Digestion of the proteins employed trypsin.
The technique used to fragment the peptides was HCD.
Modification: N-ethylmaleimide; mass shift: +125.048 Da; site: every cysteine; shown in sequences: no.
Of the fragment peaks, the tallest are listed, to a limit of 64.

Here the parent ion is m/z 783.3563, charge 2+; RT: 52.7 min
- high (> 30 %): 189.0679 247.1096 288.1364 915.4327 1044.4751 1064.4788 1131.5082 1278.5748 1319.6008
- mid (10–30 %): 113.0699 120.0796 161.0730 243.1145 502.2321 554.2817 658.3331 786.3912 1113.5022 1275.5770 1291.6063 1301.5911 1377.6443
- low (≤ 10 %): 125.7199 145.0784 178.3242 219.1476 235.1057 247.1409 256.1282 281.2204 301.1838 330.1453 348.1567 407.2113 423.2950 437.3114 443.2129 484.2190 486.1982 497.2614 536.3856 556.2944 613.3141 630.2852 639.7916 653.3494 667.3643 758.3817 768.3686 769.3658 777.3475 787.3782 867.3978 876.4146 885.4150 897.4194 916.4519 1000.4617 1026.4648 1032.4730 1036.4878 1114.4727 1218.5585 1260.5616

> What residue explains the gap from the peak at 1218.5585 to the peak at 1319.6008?
The two peaks differ by 101.0423; this matches threonine (T), residue mass 101.0477.

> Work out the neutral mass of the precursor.
Take the m/z, subtract 1.00728, multiply what remains by 2, and you get 1564.698 Da.

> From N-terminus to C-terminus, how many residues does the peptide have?
It contains 14 residues.

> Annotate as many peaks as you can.
247.1096 is y(2) +PM; 348.1567 is y(3) +T; 502.2321 is y(5) +PG; 658.3331 is y(6) +R; 786.3912 is y(7) +Q; 915.4327 is y(8) +E; 1044.4751 is y(9) +E; 1131.5082 is y(10) +S; 1278.5748 is y(11) +F; 639.7916 is y(11)^2; 1377.6443 is y(12) +V; 189.0679 is b(2) +GM; 288.1364 is b(3) +V; 1064.4788 is b(9); 1218.5585 is b(11) +PG; 1319.6008 is b(12) +T; 330.1453 is y(3)-H2O; 484.2190 is y(5)-H2O; 769.3658 is y(7)-NH3; 897.4194 is y(8)-H2O; 1026.4648 is y(9)-H2O; 1113.5022 is y(10)-H2O; 1114.4727 is y(10)-NH3; 1260.5616 is y(11)-H2O; 1301.5911 is b(12)-H2O; 161.0730 is a(2); 1036.4878 is a(9); 1291.6063 is a(12); 235.1057 is internal FS; 256.1282 is internal PGT; 120.0796 is Imm-F

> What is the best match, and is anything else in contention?
- GMVFSEEQRPGTPM (confidence 0.99)

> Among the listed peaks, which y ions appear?
y2, y3, y5, y6, y7, y8, y9, y10, y11 and y12.

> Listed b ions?
b2, b3, b9, b11 and b12.

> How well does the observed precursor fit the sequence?
Calculated m/z: 783.3580; error: -2.1 ppm.